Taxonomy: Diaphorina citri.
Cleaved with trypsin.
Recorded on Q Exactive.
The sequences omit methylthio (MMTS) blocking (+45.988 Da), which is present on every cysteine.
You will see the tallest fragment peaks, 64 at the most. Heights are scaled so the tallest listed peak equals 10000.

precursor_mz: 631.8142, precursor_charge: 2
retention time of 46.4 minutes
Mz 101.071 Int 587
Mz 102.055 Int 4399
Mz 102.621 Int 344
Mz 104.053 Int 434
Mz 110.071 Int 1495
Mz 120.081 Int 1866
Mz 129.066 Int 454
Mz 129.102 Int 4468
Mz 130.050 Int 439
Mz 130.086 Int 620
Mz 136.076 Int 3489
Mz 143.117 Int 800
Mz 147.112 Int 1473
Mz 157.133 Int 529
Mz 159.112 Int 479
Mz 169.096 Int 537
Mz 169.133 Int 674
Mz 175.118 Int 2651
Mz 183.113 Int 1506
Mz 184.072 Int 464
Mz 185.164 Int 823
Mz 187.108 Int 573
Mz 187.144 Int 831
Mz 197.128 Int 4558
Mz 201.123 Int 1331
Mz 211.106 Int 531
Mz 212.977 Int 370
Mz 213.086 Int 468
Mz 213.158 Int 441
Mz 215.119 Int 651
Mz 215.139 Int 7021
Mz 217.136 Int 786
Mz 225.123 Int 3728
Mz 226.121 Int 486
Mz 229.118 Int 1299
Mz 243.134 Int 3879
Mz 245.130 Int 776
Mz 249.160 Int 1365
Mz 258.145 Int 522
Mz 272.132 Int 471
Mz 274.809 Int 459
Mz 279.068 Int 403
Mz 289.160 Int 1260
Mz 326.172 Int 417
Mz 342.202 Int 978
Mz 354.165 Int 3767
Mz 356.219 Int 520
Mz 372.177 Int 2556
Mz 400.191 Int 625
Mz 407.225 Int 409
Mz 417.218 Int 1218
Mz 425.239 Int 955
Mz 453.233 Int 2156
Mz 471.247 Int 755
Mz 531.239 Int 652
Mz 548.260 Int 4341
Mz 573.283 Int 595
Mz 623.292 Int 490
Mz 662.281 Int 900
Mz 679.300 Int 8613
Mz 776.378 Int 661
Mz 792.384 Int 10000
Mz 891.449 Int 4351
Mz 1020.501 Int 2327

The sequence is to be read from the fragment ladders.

At charge 2+, a precursor m/z of 631.8142 gives a neutral mass of 1261.614 Da.

y ions in order from the C-terminus, measured from water plus a proton (19.018):
y1 175.118: +156.100 = R
y2 289.160: +114.042 = N
y3 417.218: +128.058 = Q
y4 548.260: +131.042 = M
y5 679.300: +131.040 = M
y6 792.384: +113.084 = L/I
y7 891.449: +99.065 = V
y8 1020.501: +129.052 = E
Gap from the last y ion to MH+: 242.12 = a gap that fits E + L/I, or K + N, or N + Q (order open)

b series, reading in from the N-terminus, initial value a proton (1.007):
b2 243.134: +242.127 = a gap that fits E + L/I, or K + N (order open)
b3 372.177: +129.043 = E
b4 471.247: +99.070 = V

That gives (242.127 Da)EVLMMQNR; these steps do not settle the rest. Read L as L or I.

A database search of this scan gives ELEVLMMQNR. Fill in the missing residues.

242.127 = EL (calculated 242.127)
The peptide's calculated mass is 1261.616 Da.

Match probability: 99%
Assignments:
792.384 y(6)
679.300 y(5)
215.139 a(2)
102.055 a(1)
891.449 y(7)
548.260 y(4)
243.134 b(2)
354.165 b(3)-H2O
225.123 b(2)-H2O
175.118 y(1)
372.177 b(3)
1020.501 y(8)
453.233 b(4)-H2O
201.123 internal EV-CO
229.118 internal EV
289.160 y(2)
417.218 y(3)
342.202 internal LEV
662.281 y(5)-NH3
185.164 internal VL-CO
217.136 internal LM-CO
245.130 internal LM
471.247 b(4)
531.239 y(4)-NH3
400.191 y(3)-NH3
101.071 Q immonium
211.106 internal EV-H2O
623.292 parent-NH3++
272.132 y(2)-NH3
213.158 internal VL
104.053 M immonium